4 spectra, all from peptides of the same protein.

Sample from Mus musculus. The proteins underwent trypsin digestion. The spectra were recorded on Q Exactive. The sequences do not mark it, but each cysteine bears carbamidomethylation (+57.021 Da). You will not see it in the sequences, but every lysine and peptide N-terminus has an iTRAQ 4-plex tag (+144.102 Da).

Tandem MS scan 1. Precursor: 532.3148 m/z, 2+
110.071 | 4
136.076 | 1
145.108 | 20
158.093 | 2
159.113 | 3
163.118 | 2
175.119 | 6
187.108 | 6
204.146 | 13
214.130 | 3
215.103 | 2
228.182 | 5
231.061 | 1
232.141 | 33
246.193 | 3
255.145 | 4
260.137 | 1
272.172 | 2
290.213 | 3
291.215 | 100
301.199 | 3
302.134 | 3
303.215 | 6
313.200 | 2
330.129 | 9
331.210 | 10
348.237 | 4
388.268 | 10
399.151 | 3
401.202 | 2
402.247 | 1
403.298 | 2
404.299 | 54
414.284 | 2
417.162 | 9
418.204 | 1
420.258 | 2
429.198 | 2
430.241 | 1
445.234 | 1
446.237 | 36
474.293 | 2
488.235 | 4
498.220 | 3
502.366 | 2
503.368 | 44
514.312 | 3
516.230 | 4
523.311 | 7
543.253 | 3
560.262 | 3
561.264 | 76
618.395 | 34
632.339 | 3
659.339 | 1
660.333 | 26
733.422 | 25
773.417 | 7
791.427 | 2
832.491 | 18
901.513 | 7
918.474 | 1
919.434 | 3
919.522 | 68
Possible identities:
- SVDDVIK 0.99
Labelled peaks:
110.071 | 4 none
136.076 | 1 none
145.108 | 20 cleaved tag
158.093 | 2 none
159.113 | 3 none
163.118 | 2 none
175.119 | 6 none
187.108 | 6 internal-VD-CO
204.146 | 13 a1+
214.130 | 3 none
215.103 | 2 internal-VD
228.182 | 5 none
231.061 | 1 internal-DD
232.141 | 33 b1+
246.193 | 3 none
255.145 | 4 none
260.137 | 1 none
272.172 | 2 none
290.213 | 3 none
291.215 | 100 y1+
301.199 | 3 none
302.134 | 3 none
303.215 | 6 a2+
313.200 | 2 b2-H2O+
330.129 | 9 internal-VDD
331.210 | 10 b2+
348.237 | 4 none
388.268 | 10 none
399.151 | 3 none
401.202 | 2 none
402.247 | 1 none
403.298 | 2 none
404.299 | 54 y2+
414.284 | 2 none
417.162 | 9 none
418.204 | 1 none
420.258 | 2 none
429.198 | 2 internal-VDDV
430.241 | 1 none
445.234 | 1 none
446.237 | 36 b3+
474.293 | 2 none
488.235 | 4 none
498.220 | 3 none
502.366 | 2 none
503.368 | 44 y3+
514.312 | 3 none
516.230 | 4 none
523.311 | 7 precursor-H2O++
543.253 | 3 b4-H2O+
560.262 | 3 none
561.264 | 76 b4+
618.395 | 34 y4+
632.339 | 3 a5+
659.339 | 1 none
660.333 | 26 b5+
733.422 | 25 y5+
773.417 | 7 b6+
791.427 | 2 none
832.491 | 18 y6+
901.513 | 7 none
918.474 | 1 none
919.434 | 3 none
919.522 | 68 none

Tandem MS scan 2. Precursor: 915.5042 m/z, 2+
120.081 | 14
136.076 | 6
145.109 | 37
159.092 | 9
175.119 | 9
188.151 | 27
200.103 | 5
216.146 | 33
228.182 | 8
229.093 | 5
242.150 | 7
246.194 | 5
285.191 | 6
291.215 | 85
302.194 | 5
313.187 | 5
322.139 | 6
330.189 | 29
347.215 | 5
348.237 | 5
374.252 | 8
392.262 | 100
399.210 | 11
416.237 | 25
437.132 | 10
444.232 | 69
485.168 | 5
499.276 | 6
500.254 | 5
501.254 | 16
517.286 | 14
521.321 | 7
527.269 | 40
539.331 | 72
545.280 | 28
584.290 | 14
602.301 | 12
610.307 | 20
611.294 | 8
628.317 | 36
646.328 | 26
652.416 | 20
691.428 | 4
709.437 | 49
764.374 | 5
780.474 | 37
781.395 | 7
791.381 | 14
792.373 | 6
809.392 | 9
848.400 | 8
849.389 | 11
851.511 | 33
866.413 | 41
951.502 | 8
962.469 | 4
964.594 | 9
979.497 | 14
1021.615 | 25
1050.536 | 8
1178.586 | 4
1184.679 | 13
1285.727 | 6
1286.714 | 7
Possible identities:
- ANNTTYGLAAGLFTK 0.99
Labelled peaks:
120.081 | 14 Imm-F
136.076 | 6 Imm-Y
145.109 | 37 cleaved tag
159.092 | 9 none
175.119 | 9 none
188.151 | 27 a1+
200.103 | 5 internal-AAG
216.146 | 33 b1+
228.182 | 8 none
229.093 | 5 internal-NN
242.150 | 7 internal-GLA
246.194 | 5 none
285.191 | 6 none
291.215 | 85 y1+
302.194 | 5 a2+
313.187 | 5 internal-GLAA
322.139 | 6 internal-TYG
330.189 | 29 b2+
347.215 | 5 none
348.237 | 5 none
374.252 | 8 y2-H2O+
392.262 | 100 y2+
399.210 | 11 none
416.237 | 25 a3+
437.132 | 10 none
444.232 | 69 b3+
485.168 | 5 none
499.276 | 6 none
500.254 | 5 none
501.254 | 16 none
517.286 | 14 a4+
521.321 | 7 y3-H2O+
527.269 | 40 b4-H2O+
539.331 | 72 y3+
545.280 | 28 b4+
584.290 | 14 none
602.301 | 12 none
610.307 | 20 none
611.294 | 8 none
628.317 | 36 b5-H2O+
646.328 | 26 b5+
652.416 | 20 y4+
691.428 | 4 y5-H2O+
709.437 | 49 y5+
764.374 | 5 none
780.474 | 37 y6+
781.395 | 7 a6+
791.381 | 14 b6-H2O+
792.373 | 6 none
809.392 | 9 b6+
848.400 | 8 b7-H2O+
849.389 | 11 b7-NH3+
851.511 | 33 y7+
866.413 | 41 b7+
951.502 | 8 a8+
962.469 | 4 b8-NH3+
964.594 | 9 y8+
979.497 | 14 b8+
1021.615 | 25 y9+
1050.536 | 8 b9+
1178.586 | 4 b11+
1184.679 | 13 y10+
1285.727 | 6 y11+
1286.714 | 7 none

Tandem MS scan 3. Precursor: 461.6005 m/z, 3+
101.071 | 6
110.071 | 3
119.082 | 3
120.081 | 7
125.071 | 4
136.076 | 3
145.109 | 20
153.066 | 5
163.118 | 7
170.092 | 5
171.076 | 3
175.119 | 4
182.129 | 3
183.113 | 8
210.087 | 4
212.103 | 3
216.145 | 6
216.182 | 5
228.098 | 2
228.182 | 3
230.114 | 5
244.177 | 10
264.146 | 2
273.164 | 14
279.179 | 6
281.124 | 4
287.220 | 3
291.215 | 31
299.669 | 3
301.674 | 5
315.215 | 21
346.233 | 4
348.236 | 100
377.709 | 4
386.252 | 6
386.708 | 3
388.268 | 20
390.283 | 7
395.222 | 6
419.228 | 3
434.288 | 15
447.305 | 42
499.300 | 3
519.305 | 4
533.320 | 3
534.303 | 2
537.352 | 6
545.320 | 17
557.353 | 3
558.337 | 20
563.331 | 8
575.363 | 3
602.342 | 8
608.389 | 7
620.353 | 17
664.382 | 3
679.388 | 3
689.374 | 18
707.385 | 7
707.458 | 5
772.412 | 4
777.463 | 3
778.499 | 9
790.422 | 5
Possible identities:
- VAFTGSTQVGK 0.99
Labelled peaks:
101.071 | 6 Imm-Q
110.071 | 3 none
119.082 | 3 none
120.081 | 7 Imm-F
125.071 | 4 none
136.076 | 3 none
145.109 | 20 cleaved tag
153.066 | 5 none
163.118 | 7 none
170.092 | 5 none
171.076 | 3 none
175.119 | 4 none
182.129 | 3 none
183.113 | 8 none
210.087 | 4 none
212.103 | 3 internal-TQ-H2O
216.145 | 6 none
216.182 | 5 a1+
228.098 | 2 none
228.182 | 3 none
230.114 | 5 internal-TQ
244.177 | 10 b1+
264.146 | 2 none
273.164 | 14 none
279.179 | 6 none
281.124 | 4 none
287.220 | 3 a2+
291.215 | 31 y1+
299.669 | 3 none
301.674 | 5 none
315.215 | 21 b2+
346.233 | 4 none
348.236 | 100 y2+
377.709 | 4 none
386.252 | 6 none
386.708 | 3 none
388.268 | 20 none
390.283 | 7 none
395.222 | 6 none
419.228 | 3 none
434.288 | 15 a3+
447.305 | 42 y3+
499.300 | 3 none
519.305 | 4 none
533.320 | 3 none
534.303 | 2 none
537.352 | 6 none
545.320 | 17 b4-H2O+
557.353 | 3 y4-H2O+
558.337 | 20 y4-NH3+
563.331 | 8 b4+
575.363 | 3 y4+
602.342 | 8 b5-H2O+
608.389 | 7 none
620.353 | 17 b5+
664.382 | 3 none
679.388 | 3 a6+
689.374 | 18 b6-H2O+
707.385 | 7 b6+
707.458 | 5 none
772.412 | 4 none
777.463 | 3 none
778.499 | 9 none
790.422 | 5 b7-H2O+

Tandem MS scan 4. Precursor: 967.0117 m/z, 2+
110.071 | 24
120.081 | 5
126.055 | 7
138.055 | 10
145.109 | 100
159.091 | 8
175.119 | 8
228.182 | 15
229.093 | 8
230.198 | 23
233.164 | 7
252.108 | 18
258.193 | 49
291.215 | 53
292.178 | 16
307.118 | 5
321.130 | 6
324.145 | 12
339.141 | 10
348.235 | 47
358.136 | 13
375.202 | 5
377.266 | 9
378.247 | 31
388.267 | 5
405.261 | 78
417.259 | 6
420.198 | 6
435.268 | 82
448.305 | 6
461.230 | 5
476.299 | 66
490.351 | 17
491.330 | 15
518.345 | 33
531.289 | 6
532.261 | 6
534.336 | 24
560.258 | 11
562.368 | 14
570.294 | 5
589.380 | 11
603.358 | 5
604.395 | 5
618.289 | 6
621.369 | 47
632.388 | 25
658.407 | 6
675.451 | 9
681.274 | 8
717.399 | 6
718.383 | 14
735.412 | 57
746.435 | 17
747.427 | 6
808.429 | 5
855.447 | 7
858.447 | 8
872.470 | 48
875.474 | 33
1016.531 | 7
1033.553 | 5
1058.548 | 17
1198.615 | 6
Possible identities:
- IFINNEWHNSVSGK 0.99
Labelled peaks:
110.071 | 24 Imm-H
120.081 | 5 Imm-F
126.055 | 7 none
138.055 | 10 none
145.109 | 100 cleaved tag
159.091 | 8 Imm-W
175.119 | 8 none
228.182 | 15 none
229.093 | 8 internal-NN
230.198 | 23 a1+
233.164 | 7 none
252.108 | 18 internal-HN
258.193 | 49 b1+
291.215 | 53 y1+
292.178 | 16 none
307.118 | 5 none
321.130 | 6 internal-HNS-H2O
324.145 | 12 internal-WH
339.141 | 10 internal-HNS
348.235 | 47 y2+
358.136 | 13 internal-NNE
375.202 | 5 internal-FIN
377.266 | 9 a2+
378.247 | 31 none
388.267 | 5 none
405.261 | 78 b2+
417.259 | 6 y3-H2O+
420.198 | 6 none
435.268 | 82 y3+
448.305 | 6 none
461.230 | 5 none
476.299 | 66 none
490.351 | 17 a3+
491.330 | 15 none
518.345 | 33 b3+
531.289 | 6 none
532.261 | 6 none
534.336 | 24 y4+
560.258 | 11 none
562.368 | 14 none
570.294 | 5 none
589.380 | 11 none
603.358 | 5 y5-H2O+
604.395 | 5 a4+
618.289 | 6 none
621.369 | 47 y5+
632.388 | 25 b4+
658.407 | 6 none
675.451 | 9 none
681.274 | 8 none
717.399 | 6 y6-H2O+
718.383 | 14 y6-NH3+
735.412 | 57 y6+
746.435 | 17 b5+
747.427 | 6 none
808.429 | 5 none
855.447 | 7 y7-NH3+
858.447 | 8 b6-NH3+
872.470 | 48 y7+
875.474 | 33 b6+
1016.531 | 7 none
1033.553 | 5 none
1058.548 | 17 y8+
1198.615 | 6 b8+

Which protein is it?
Aldehyde dehydrogenase 1A1 (Aldh1a1, P24549).

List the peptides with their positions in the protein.
IFINNEWHNSVSGK (23-36), VAFTGSTQVGK (242-252), SVDDVIK (413-419), ANNTTYGLAAGLFTK (421-435).

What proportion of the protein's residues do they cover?
They cover 9% of the protein, 47 of its 501 residues.